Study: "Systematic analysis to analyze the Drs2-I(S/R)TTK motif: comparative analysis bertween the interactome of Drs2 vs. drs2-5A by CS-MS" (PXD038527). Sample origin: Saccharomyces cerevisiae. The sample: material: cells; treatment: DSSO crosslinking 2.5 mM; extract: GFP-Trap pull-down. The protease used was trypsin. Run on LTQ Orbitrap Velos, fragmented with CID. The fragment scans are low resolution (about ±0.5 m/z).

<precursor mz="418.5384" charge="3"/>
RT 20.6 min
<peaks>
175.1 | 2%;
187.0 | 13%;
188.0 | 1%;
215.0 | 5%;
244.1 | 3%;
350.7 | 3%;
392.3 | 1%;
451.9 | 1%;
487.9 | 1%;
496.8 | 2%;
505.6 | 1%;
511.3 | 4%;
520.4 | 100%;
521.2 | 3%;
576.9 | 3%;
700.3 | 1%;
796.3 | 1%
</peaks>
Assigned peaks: 244.1 [y2 +PK] | 700.3 [y6] | 350.7 [y6^2+] | 520.4 [y9^2+ +SDH] | 576.9 [y10^2+ +I] | 215.0 [b2 +TI] | 511.3 [y9-H2O^2+] | 496.8 [b9-H2O^2+] | 187.0 [a2 or y3^2+]
Candidates, best first: {"TISDHPETEPK": "99%"}
Mods: none
Elemental formula: C53H84N14O21
Precursor mass error: -0.1 ppm
Intensity explained: 92%
Stretches of unproven order: S3-H5, P6-E9, P10-K11